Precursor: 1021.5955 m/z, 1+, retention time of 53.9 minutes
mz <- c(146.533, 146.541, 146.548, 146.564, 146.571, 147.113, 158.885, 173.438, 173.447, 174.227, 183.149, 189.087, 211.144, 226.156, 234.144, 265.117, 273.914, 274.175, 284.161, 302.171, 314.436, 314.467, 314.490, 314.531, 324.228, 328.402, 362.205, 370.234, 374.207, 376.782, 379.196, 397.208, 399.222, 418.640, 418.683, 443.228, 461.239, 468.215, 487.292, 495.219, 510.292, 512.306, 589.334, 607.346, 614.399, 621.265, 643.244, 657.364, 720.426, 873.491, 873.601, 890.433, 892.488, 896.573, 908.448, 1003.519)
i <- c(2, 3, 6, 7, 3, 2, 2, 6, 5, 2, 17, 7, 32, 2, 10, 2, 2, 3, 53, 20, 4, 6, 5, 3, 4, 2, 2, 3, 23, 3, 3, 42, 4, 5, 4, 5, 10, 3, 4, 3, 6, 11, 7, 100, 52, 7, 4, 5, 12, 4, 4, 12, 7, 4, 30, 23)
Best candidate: STILPLYSK
Match probability: 0.99
PTMs: none; Molecular formula: C48H80N10O14; Precursor error: +2.6 ppm; Matched intensity: 43%; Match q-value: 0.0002; Precursor neutral mass: 1020.588 Da
Ions assigned: {"y5+": 607.346, "y3+": 397.208, "internal-PLY": 374.207, "b3+": 302.171, "y6+": 720.426, "b5+": 512.306, "y2+": 234.144, "internal-PLYS": 461.239, "b2+": 189.087, "y5-H2O+": 589.334, "y4+": 510.292, "internal-LPLY": 487.292, "internal-ILP": 324.228, "y3-H2O+": 379.196, "a3+": 274.175, "y1+": 147.113}

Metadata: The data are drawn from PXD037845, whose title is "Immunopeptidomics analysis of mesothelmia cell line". The biological material was derived from Homo sapiens. Was there a digestion step? No, the peptides were measured without protease treatment. These spectra were measured on Orbitrap Fusion.